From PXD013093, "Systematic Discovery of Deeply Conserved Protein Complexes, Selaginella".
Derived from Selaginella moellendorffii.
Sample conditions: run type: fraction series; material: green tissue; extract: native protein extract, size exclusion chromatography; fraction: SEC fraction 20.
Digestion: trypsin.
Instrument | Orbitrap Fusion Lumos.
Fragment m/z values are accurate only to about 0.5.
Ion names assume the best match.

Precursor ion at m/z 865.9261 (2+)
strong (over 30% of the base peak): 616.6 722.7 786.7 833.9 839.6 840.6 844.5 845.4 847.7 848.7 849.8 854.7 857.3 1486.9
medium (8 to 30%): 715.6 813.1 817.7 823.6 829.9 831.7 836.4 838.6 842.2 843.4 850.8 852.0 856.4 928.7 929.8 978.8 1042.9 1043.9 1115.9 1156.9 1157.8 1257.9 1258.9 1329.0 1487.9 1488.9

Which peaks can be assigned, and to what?
616.6 y6; 715.6 y7 +V; 786.7 y8 +A; 1042.9 y12; 1156.9 y13 +N; 1257.9 y14 +T; 1329.0 y15 +A; 1115.9 b13; 928.7 y10 or b11-NH3; 857.3 parent-H2O++; 1157.8 y13 isotope

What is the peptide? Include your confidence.
MAEAATNGGAAAVAETPAK (prob. 0.99)

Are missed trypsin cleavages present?
Missed sites: 0.

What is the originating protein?
glutamate synthase (NADH) (SELMODRAFT_439142, D8R2R8), residues 1628 to 1646.

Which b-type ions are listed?
b13.